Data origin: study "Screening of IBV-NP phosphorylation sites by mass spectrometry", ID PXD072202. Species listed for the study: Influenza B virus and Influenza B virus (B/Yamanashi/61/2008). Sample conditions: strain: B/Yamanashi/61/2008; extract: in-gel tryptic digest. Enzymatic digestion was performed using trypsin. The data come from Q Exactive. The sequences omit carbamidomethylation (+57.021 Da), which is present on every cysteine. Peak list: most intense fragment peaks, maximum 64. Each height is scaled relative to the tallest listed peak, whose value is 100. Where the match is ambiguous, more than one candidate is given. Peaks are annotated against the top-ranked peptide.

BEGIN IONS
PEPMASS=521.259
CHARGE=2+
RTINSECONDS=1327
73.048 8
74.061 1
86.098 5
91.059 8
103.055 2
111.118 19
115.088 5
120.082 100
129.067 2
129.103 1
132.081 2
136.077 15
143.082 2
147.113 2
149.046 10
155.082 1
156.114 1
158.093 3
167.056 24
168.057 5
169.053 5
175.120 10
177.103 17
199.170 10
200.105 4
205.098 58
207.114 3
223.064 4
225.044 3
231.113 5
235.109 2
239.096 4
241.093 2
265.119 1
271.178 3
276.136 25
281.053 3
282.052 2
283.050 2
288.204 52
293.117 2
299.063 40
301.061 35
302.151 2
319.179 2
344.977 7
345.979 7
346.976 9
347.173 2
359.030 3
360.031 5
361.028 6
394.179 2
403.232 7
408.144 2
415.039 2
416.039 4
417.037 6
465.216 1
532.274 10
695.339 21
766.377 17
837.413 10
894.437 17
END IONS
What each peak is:
  120.082 imm. F
  205.098 b2
  288.204 y2
  276.136 b3
  695.339 y5
  177.103 a2
  894.437 y8
  766.377 y6
  136.077 imm. Y
  532.274 y4
  175.120 y1
  837.413 y7
  403.232 y3
  86.098 imm. L/I
  115.088 int. AA-CO
  200.105 int. GAA
  207.114 int. AY-CO
  158.093 y1-NH3
  271.178 y2-NH3
  408.144 int. YED
  319.179 a4
  143.082 int. AA
  129.067 int. GA
  347.173 b4
  235.109 int. AY
  293.117 int. YE
  265.119 int. YE-CO
Putative peptide: FGAAYEDLR 99%
Modified residues: none
Molecular formula: C47H68N12O15
Monoisotopic mass: 1040.4927 Da
Protein: Nucleoprotein (NP, A0A6G9JWQ2)
Position in protein: 390-398
Protein's organism: Influenza B
Peptide ends: one end was not made by the enzyme
Residues whose order the peaks leave open: none